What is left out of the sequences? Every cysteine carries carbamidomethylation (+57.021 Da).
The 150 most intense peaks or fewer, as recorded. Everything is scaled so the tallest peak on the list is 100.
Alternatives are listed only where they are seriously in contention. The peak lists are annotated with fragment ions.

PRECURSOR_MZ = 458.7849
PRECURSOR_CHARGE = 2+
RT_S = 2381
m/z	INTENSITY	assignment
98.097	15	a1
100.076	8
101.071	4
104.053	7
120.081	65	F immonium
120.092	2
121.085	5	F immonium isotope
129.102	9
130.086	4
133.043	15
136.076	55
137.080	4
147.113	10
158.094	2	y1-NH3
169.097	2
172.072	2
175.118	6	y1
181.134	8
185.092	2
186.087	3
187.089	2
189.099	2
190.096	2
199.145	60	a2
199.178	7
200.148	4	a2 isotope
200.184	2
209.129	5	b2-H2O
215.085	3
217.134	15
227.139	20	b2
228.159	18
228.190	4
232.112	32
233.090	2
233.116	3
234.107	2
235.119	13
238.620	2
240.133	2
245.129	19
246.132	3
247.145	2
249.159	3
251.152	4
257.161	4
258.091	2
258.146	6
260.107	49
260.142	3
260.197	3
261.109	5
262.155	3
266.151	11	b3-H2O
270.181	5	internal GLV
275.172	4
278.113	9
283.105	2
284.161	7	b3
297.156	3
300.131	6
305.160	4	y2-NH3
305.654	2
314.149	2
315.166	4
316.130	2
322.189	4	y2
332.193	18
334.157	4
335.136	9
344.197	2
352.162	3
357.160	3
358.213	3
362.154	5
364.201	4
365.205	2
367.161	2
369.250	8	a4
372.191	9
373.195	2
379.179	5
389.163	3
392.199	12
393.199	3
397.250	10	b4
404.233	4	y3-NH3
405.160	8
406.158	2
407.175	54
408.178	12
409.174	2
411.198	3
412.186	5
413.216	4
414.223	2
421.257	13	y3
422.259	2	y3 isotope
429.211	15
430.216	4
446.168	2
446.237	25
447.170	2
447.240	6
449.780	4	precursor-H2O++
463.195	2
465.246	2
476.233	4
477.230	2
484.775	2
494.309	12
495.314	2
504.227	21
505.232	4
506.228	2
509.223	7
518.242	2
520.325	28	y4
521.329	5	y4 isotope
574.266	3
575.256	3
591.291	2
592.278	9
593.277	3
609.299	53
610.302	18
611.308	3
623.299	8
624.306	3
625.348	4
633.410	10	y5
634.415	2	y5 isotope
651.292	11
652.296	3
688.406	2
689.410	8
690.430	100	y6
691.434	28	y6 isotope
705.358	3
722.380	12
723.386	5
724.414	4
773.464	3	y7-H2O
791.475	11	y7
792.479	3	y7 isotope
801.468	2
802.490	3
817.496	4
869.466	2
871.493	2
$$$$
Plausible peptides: {"[Delta:H(2)C(2)]-VTGLVVFR": "85%"}
PTMs: an acetaldehyde adduct on the N-terminus
Matched intensity: 34%
Cleavages seen: 7 of 7
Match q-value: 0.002
Source protein: Superoxide dismutase [Cu-Zn] (SOD3, A0A9L0SUY6)
Protein's organism: Equus caballus

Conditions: Sample origin: Equus caballus. Paired proteomic comparison of seminal plasma and spermatozoa fractions obtained from the same ejaculates of adult stallions. The aim is to compare abundance-based functional specialization between the two semen compartments. Recorded for this sample: material: seminal plasma. The proteins underwent trypsin digestion. Mass spectrometer: Q Exactive HF. Fragmentation method: HCD.